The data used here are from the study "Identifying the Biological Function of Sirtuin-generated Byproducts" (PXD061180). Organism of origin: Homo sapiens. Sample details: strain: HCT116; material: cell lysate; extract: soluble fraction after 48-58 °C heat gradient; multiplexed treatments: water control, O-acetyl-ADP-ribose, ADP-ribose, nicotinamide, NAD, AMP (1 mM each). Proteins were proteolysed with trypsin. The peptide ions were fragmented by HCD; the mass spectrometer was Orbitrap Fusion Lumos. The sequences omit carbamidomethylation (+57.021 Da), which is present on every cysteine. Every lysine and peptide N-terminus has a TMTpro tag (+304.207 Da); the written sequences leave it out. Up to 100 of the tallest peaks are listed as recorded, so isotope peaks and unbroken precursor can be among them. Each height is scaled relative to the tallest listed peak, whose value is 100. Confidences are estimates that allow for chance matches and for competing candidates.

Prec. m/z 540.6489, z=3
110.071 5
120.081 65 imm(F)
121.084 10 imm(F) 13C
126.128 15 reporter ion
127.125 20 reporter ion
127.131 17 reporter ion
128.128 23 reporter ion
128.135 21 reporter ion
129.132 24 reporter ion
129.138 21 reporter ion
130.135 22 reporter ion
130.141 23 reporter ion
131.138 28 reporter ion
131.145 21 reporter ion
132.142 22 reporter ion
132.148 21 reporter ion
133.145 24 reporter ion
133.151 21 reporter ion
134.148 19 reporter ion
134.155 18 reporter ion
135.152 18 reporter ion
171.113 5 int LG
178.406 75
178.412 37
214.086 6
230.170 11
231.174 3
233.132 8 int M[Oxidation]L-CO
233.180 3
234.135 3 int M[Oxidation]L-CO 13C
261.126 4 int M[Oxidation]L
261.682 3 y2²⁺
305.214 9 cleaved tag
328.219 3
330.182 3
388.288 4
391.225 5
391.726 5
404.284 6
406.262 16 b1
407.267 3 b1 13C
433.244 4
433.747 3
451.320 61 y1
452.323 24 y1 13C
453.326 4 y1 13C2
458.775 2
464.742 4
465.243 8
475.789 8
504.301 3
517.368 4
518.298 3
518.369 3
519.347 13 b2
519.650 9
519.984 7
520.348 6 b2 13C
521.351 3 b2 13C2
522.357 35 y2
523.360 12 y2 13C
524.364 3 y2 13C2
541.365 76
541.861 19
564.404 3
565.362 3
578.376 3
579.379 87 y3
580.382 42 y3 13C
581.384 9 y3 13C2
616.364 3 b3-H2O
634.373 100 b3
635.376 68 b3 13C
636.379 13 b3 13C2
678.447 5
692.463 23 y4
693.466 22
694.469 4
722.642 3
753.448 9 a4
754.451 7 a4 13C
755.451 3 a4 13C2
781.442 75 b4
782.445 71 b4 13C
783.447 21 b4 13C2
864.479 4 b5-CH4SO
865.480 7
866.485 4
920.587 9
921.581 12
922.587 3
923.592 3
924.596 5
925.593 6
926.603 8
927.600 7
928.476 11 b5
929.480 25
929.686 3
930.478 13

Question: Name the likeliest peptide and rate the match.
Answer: TLDFM[Oxidation]LGAK
Estimated confidence: 99%

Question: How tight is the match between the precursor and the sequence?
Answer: We calculate m/z 540.6489, so the error is -0.1 ppm.

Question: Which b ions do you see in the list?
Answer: b1, b2, b3, b4 and b5.

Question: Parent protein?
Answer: Spermine synthase (SMS, P52788), residues 8 to 16.